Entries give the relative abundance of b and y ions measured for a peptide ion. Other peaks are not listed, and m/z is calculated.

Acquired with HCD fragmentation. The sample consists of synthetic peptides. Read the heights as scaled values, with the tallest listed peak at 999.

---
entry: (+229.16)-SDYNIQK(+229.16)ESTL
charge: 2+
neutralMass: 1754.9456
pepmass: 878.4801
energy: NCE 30
Mz: [1439.758, 1324.731, 1161.668, 1047.625, 950.478, 934.541, 812.933, 806.482, 762.409, 718.893, 709.335, 654.372, 595.292, 432.229, 317.202]
h: [80, 280, 120, 110, 200, 260, 420, 290, 500, 779, 340, 470, 160, 999, 180]
assignment: ["y10", "y9", "y8", "y7", "b6", "y6", "b10^2", "y5", "b9^2", "b8^2", "b4", "b7^2", "b3", "b2", "b1"]

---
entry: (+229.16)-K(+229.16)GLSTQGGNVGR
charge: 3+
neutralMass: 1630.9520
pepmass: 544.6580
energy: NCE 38
Mz: [1045.538, 988.517, 875.433, 844.566, 788.401, 757.534, 729.427, 700.917, 651.383, 594.361, 587.428, 565.850, 559.295, 537.340, 523.273, 502.273, 473.310, 445.252, 422.786, 379.270, 331.209, 322.728, 294.218, 232.140, 175.119]
h: [135, 27, 257, 40, 175, 27, 283, 149, 999, 446, 54, 175, 419, 310, 54, 122, 270, 27, 351, 405, 54, 162, 162, 122, 756]
assignment: ["y11", "y10", "y9", "b4", "y8", "b3", "b11^2", "b10^2", "b9^2", "b8^2", "b1", "b7^2", "y6", "b6^2", "y11^2", "y5", "b5^2", "y4", "b4^2", "b3^2", "y3", "b2^2", "b1^2", "y2", "y1"]

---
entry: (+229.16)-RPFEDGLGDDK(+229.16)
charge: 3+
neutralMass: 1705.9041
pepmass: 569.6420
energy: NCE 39
Mz: [1331.643, 1321.647, 1216.616, 1044.568, 948.484, 931.484, 874.462, 833.457, 759.435, 666.325, 663.351, 661.327, 608.812, 606.330, 551.298, 522.787, 491.303, 466.245, 437.735, 386.271, 380.221, 376.276, 315.700, 193.639]
h: [20, 10, 20, 10, 40, 70, 100, 260, 30, 200, 500, 20, 240, 140, 60, 80, 360, 230, 999, 110, 140, 450, 20, 40]
assignment: ["b10", "y10", "b9", "b7", "y7", "b6", "b5", "y6", "b4", "b10^2", "y4", "y10^2", "b9^2", "y3", "b8^2", "b7^2", "y2", "b6^2", "b5^2", "b1", "b4^2", "y1", "b3^2", "b1^2"]

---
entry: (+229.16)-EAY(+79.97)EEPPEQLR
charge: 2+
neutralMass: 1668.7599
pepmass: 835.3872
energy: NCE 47
Mz: [1028.417, 997.495, 931.365, 868.452, 802.322, 739.410, 673.280, 642.357, 545.304, 430.250, 416.262, 359.213, 288.203, 175.119]
h: [20, 20, 250, 50, 280, 699, 320, 130, 50, 659, 310, 849, 160, 999]
assignment: ["b6", "y8", "b5", "y7", "b4", "y6", "b3", "y5", "y4", "b2", "y3", "b1", "y2", "y1"]

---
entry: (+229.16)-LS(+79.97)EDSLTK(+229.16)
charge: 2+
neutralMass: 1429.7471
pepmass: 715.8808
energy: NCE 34
Mz: [921.509, 792.466, 754.322, 677.440, 590.407, 510.253, 477.323, 376.276, 343.254]
h: [270, 340, 140, 999, 210, 100, 539, 909, 799]
assignment: ["y6", "y5", "b4", "y4", "y3", "b2", "y2", "y1", "b1"]

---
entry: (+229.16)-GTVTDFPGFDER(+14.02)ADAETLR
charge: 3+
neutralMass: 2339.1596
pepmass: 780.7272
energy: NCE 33
Mz: [1395.663, 1266.620, 1083.531, 1027.495, 1026.989, 1004.525, 976.971, 976.465, 927.437, 911.944, 876.913, 876.426, 850.451, 819.400, 783.393, 775.394, 745.865, 703.382, 697.339, 595.294, 589.330, 588.355, 537.781, 487.308, 473.259, 389.251, 388.239, 288.203, 287.192, 175.119]
h: [20, 150, 50, 70, 50, 20, 100, 70, 20, 10, 200, 180, 170, 539, 20, 210, 50, 539, 20, 20, 240, 30, 999, 60, 110, 110, 40, 20, 40, 210]
assignment: ["b11", "b10", "b18^2", "y18^2", "b17^2", "b8", "y17^2", "b16^2", "y16^2", "b15^2", "y15^2", "b14^2", "b6", "y14^2", "b12^2", "y7", "y13^2", "b5", "y12^2", "y10^2", "y5", "b4", "y9^2", "b3", "y8^2", "y3", "b2", "y2", "b1", "y1"]

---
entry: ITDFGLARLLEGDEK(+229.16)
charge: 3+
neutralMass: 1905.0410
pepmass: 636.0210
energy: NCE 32
Mz: [987.562, 896.986, 874.478, 846.462, 806.409, 788.948, 715.414, 686.904, 677.367, 594.843, 534.256, 505.318, 376.276, 330.166, 215.139]
h: [40, 440, 30, 999, 110, 529, 509, 130, 160, 50, 40, 160, 210, 110, 220]
assignment: ["b9", "y14^2", "b8", "y13^2", "y5", "y12^2", "y11^2", "y10^2", "y4", "y8^2", "b5", "y2", "y1", "b3", "b2"]

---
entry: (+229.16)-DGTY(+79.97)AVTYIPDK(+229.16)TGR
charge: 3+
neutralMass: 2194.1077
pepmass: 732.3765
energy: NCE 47
Mz: [1279.721, 1178.673, 1017.449, 1015.610, 916.401, 902.526, 817.333, 805.473, 746.296, 690.446, 640.364, 508.309, 503.266, 451.766, 402.219, 345.727, 345.197, 333.188, 232.140, 175.119]
h: [80, 90, 60, 110, 320, 799, 949, 70, 719, 639, 50, 50, 749, 270, 280, 380, 999, 160, 180, 639]
assignment: ["y9", "y8", "b7", "y7", "b6", "y6", "b5", "y5", "b4", "y4", "y9^2", "y7^2", "b3", "y6^2", "b2", "y4^2", "b1", "y3", "y2", "y1"]

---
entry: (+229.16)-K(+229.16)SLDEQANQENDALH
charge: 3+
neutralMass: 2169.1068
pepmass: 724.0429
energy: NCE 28
Mz: [1268.550, 1011.449, 1008.026, 951.484, 940.412, 915.965, 902.571, 858.452, 801.430, 736.909, 698.310, 672.880, 615.858, 587.428, 580.340, 569.268, 516.310, 455.225, 451.789, 394.276, 340.198, 337.734, 294.218, 269.161, 156.077]
h: [10, 10, 290, 310, 10, 230, 20, 30, 100, 110, 20, 120, 150, 10, 130, 40, 80, 30, 330, 40, 100, 10, 10, 190, 999]
assignment: ["y11", "y9", "b14^2", "b13^2", "y8", "b12^2", "b4", "b11^2", "b10^2", "b9^2", "y6", "b8^2", "b7^2", "b1", "b6^2", "y5", "b5^2", "y4", "b4^2", "b3^2", "y3", "b2^2", "b1^2", "y2", "y1"]

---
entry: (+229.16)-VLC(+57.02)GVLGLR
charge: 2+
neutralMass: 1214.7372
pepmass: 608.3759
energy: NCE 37
Mz: [1041.633, 928.549, 887.513, 871.527, 774.429, 758.443, 659.375, 614.398, 602.353, 557.377, 458.309, 442.323, 345.224, 329.239, 288.203, 175.119]
h: [140, 450, 689, 290, 340, 749, 529, 200, 180, 40, 100, 310, 110, 809, 40, 999]
assignment: ["b8", "b7", "y8", "b6", "y7", "b5", "b4", "y6", "b3", "y5", "y4", "b2", "y3", "b1", "y2", "y1"]